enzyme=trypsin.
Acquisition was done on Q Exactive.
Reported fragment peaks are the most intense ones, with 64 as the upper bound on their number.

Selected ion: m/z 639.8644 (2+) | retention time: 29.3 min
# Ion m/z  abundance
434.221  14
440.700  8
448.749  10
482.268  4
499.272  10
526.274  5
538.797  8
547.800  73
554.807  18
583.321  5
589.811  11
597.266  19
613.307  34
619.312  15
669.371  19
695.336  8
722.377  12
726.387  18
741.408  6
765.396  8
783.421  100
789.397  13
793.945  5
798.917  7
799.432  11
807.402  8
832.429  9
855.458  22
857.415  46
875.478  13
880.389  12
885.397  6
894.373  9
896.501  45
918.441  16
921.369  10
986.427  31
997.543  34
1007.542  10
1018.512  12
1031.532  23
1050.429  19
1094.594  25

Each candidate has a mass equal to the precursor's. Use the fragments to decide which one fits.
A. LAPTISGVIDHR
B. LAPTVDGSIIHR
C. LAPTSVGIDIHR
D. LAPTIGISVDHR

Choice D, LAPTIGISVDHR. Number of matched b and y ions: 8 for A, 7 for B, 7 for C and 11 for D.

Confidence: 99%
Peak annotations: y8²⁺ 448.75, y9²⁺ 499.27, y4 526.27, y10-H2O²⁺ 538.80, y10²⁺ 547.80, y11²⁺ 583.32, y5 613.31, y6 726.39, y7-H2O 765.40, y7 783.42, y8 896.50, y9 997.54, y10 1094.59